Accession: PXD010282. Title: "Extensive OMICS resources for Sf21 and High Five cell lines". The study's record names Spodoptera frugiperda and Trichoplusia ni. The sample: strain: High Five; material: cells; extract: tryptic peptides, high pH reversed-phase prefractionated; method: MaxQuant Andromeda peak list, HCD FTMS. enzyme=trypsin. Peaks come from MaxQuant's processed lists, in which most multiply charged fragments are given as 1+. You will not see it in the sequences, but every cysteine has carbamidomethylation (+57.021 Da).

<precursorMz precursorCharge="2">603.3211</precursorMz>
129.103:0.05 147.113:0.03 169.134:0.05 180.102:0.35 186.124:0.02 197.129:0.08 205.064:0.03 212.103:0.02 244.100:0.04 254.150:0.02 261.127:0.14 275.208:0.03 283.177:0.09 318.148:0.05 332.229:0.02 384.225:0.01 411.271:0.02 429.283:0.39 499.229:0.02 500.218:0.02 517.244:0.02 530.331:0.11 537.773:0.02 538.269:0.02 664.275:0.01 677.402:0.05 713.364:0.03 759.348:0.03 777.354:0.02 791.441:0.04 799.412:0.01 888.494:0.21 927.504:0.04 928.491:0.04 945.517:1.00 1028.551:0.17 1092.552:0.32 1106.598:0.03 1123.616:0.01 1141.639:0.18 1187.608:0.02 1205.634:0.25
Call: IM(ox)GPNFTPGKK
Confidence: 0.99
Modified residues: oxidation on M2
Chemical formula: C54H88N14O15S
Explained intensity: 81%
Precursor neutral mass: 1204.628 Da
Order taken from the database: none
Peak annotations:
129.103:0.05 [y1-18] 147.113:0.03 [y1] 169.134:0.05 [unassigned] 180.102:0.35 [unassigned] 186.124:0.02 [int(GK)] 197.129:0.08 [b2-64] 205.064:0.03 [int(M(ox)G)] 212.103:0.02 [int(PN)] 244.100:0.04 [unassigned] 254.150:0.02 [b3-64] 261.127:0.14 [b2] 275.208:0.03 [y2] 283.177:0.09 [int(PGK)] 318.148:0.05 [b3] 332.229:0.02 [y3] 384.225:0.01 [int(TPGK)] 411.271:0.02 [y4-18] 429.283:0.39 [y4] 499.229:0.02 [unassigned] 500.218:0.02 [unassigned] 517.244:0.02 [unassigned] 530.331:0.11 [y5] 537.773:0.02 [y10-18^2] 538.269:0.02 [y10-17^2] 664.275:0.01 [unassigned] 677.402:0.05 [y6] 713.364:0.03 [b7-64] 759.348:0.03 [b7-18] 777.354:0.02 [b7] 791.441:0.04 [y7] 799.412:0.01 [unassigned] 888.494:0.21 [y8] 927.504:0.04 [y9-18] 928.491:0.04 [y9-17] 945.517:1.00 [y9] 1028.551:0.17 [y10-64] 1092.552:0.32 [y10] 1106.598:0.03 [unassigned] 1123.616:0.01 [unassigned] 1141.639:0.18 [unassigned] 1187.608:0.02 [unassigned] 1205.634:0.25 [precursor]